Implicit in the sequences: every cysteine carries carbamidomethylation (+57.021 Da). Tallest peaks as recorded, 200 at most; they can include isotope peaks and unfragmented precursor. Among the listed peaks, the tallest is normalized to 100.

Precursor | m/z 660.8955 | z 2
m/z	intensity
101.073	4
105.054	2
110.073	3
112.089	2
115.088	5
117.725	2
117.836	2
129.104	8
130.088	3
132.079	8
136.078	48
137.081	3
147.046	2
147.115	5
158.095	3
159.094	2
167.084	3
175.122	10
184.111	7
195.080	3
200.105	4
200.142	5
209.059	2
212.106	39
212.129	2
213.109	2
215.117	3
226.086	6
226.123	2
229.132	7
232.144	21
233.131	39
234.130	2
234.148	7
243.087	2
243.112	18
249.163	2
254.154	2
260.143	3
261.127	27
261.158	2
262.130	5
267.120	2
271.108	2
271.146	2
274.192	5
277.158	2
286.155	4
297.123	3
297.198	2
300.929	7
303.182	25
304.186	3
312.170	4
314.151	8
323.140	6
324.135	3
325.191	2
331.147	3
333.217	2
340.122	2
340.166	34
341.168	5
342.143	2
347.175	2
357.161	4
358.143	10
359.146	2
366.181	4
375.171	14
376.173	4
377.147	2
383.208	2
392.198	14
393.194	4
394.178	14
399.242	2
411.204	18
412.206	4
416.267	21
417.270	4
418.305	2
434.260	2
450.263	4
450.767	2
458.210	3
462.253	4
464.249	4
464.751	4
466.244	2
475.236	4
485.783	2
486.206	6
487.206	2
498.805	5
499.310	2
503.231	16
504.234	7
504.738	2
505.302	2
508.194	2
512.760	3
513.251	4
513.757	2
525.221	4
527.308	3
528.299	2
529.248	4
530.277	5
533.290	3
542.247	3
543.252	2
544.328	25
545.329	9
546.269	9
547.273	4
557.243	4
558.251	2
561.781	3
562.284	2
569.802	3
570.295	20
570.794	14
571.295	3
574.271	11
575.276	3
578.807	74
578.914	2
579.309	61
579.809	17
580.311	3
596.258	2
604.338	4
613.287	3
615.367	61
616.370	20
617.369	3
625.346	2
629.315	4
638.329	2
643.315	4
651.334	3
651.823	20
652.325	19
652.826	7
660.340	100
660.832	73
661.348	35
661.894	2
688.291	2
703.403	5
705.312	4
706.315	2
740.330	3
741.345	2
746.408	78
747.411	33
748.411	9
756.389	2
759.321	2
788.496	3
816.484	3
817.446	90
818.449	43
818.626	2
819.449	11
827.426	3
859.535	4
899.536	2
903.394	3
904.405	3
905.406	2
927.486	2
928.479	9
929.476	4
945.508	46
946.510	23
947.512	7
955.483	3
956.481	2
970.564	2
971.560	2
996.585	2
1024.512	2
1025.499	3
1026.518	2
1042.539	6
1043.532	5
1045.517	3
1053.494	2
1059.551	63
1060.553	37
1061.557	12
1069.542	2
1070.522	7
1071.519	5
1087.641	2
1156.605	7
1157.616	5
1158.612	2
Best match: (+26.02)-LGGAHAAVITAVSK
Conf.: tentative
Neutral mass: 1319.776 Da
Peak labels:
110.07  imm. H
129.10  y1-H2O
130.09  y1-NH3
147.12  y1
234.15  y2
254.15  b3
297.20  a4
325.19  b4
333.22  y3
434.26  a5
450.26  b10-H2O^2
450.77  b10-H2O^2+i
462.25  b5
485.78  b11-H2O^2
498.81  y10^2
499.31  y10^2+i
505.30  y5
533.29  b6
544.33  b12^2
604.34  b7
703.40  b8
788.50  y8
816.48  b9
859.54  y9
970.56  b11-H2O
971.56  b11-H2O+i
996.59  y10
1087.64  b12

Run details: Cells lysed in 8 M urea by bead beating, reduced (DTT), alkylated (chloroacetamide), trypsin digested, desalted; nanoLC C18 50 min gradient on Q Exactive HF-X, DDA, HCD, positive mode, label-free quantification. Recorded for this sample: material: bacterial cells; medium: meat simulation medium; time: exponential growth phase. enzyme=trypsin. Tandem mass spectra were obtained on Q Exactive HF-X by means of HCD fragmentation.